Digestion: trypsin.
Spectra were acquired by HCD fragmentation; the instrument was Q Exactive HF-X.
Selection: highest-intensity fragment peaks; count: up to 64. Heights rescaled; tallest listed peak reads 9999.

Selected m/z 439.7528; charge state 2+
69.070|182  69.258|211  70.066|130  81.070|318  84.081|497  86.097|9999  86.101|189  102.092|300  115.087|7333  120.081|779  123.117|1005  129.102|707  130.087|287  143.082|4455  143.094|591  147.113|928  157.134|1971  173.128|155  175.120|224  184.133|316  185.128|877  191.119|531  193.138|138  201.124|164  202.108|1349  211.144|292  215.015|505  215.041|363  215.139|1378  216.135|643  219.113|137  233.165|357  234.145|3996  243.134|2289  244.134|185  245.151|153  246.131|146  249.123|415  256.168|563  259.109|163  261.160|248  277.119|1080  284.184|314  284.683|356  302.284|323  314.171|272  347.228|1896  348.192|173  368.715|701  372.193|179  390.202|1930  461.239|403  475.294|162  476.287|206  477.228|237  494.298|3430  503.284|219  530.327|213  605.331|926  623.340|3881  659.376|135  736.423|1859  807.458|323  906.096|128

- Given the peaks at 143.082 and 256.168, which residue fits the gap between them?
  A gap of 113.086 fits leucine or isoleucine (L/I), residue mass 113.084.

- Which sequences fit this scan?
  AAIEFLSK (near certain)

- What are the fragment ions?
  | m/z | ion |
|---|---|
| 84.081 | Imm-K-NH3 |
| 86.097 | Imm-L/I |
| 115.087 | a2 |
| 120.081 | Imm-F |
| 129.102 | y1-H2O |
| 130.087 | y1-NH3 |
| 143.082 | b2 |
| 147.113 | y1 |
| 157.134 | int AI-CO |
| 173.128 | int LS-CO |
| 185.128 | int AI |
| 201.124 | int LS |
| 215.139 | int IE-CO |
| 216.135 | y2-H2O |
| 233.165 | int FL-CO |
| 234.145 | y2 |
| 243.134 | int IE |
| 249.123 | int EF-CO |
| 256.168 | b3 |
| 259.109 | int EF-H2O |
| 261.160 | int FL |
| 277.119 | int EF |
| 314.171 | int AIE |
| 347.228 | y3 |
| 348.192 | int FLS |
| 368.715 | y6++ |
| 372.193 | int IEF-H2O |
| 390.202 | int IEF |
| 461.239 | int AIEF |
| 476.287 | y4-H2O |
| 494.298 | y4 |
| 503.284 | int IEFL |
| 605.331 | y5-H2O |
| 623.340 | y5 |
| 736.423 | y6 |
| 807.458 | y7 |

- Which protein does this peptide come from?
  alkaline phosphatase (Esi_0002_0097, D7FQ12), residues 305 to 312.